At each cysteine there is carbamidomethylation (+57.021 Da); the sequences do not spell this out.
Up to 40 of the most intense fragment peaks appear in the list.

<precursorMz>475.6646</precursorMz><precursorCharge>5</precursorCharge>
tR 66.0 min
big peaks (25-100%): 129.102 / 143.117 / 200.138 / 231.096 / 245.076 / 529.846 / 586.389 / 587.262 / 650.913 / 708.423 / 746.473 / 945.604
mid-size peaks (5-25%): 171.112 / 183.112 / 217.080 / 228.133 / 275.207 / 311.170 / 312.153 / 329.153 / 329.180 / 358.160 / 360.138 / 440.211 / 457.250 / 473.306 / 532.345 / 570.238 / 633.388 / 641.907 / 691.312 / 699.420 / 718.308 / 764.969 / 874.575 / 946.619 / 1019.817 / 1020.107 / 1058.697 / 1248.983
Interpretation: NLTEEMAGLDEIIAKLTKEKK
Match confidence: 0.99
Competing matches: n/a
Chemical formula: C103H180N26O35S; Calculated monoisotopic mass: 2373.2825 Da; Precursor error: +1.7 ppm; Cleavages seen: 15 of 20; Measured neutral mass: 2373.287 Da; Order not fixed by the main ion series: N1-L2, A7-G8, K18-E19
Identified fragments:
- 129.102: y1-H2O
- 143.117: internal GL-CO
- 171.112: internal GL
- 200.138: a2
- 217.080: internal DE-CO
- 228.133: b2
- 231.096: internal TE
- 245.076: internal DE
- 275.207: y2
- 311.170: b3-H2O
- 312.153: b3-NH3
- 329.180: b3
- 358.160: internal LDE
- 360.138: internal TEE
- 440.211: b4-H2O
- 473.306: y8 2+
- 529.846: y9 2+
- 532.345: y4
- 570.238: b5-NH3
- 586.389: y10 2+
- 587.262: b5
- 633.388: y5
- 641.907: y11-H2O 2+
- 650.913: y11 2+
- 699.420: y12-H2O 2+
- 708.423: y12 2+
- 718.308: b6
- 746.473: y6
- 764.969: y13 2+
- 874.575: y7
- 945.604: y8
- 1058.697: y9

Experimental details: Taxonomy: Homo sapiens. Experimental condition: clinical group: histologically normal; time: fetal; material: heart; extract: basic reversed-phase peptide fractionation; method: basic reversed-phase fractionation, LTQ Orbitrap Elite; fraction: 18. The peptides come from proteins digested with trypsin. How were the ions fragmented? By HCD.